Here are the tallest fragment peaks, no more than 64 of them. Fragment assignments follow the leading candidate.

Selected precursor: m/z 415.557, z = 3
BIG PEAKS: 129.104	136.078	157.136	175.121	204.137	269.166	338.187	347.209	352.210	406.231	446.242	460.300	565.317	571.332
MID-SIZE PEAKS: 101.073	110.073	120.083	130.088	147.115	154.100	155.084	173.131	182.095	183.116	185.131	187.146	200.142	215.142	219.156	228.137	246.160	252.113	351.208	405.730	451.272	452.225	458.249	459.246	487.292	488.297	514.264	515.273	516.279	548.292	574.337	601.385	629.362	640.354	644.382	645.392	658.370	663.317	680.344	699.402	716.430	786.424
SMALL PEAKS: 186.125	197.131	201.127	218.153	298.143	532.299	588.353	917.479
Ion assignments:
175.121  y1
451.272  y3
201.127  b2
338.187  b3
565.317  b5
680.344  b6
183.116  b2-H2O
548.292  b5-NH3
663.317  b6-NH3
173.131  a2
110.073  immonium H
136.078  immonium Y
Interpretation: SLHNLDNLYR, almost certain
Elemental formula: C54H85N17O17
Calculated monoisotopic mass: 1243.6309 Da
Backbone bonds with an ion: 6 of 9
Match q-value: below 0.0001
Neutral mass: 1243.649 Da
Probable second peptide in the scan: KPMTLSQLTAR (3+), giving y2 246.160, y3 347.209, b4 458.249, b5 571.332, y5 588.353, b6 658.370, b7 786.424

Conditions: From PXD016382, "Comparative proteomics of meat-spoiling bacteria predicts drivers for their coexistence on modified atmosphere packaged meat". Conditions of this sample: material: bacterial cells; medium: meat simulation medium; time: exponential growth phase. enzyme=trypsin. Instrument: Q Exactive HF-X; fragmentation: HCD.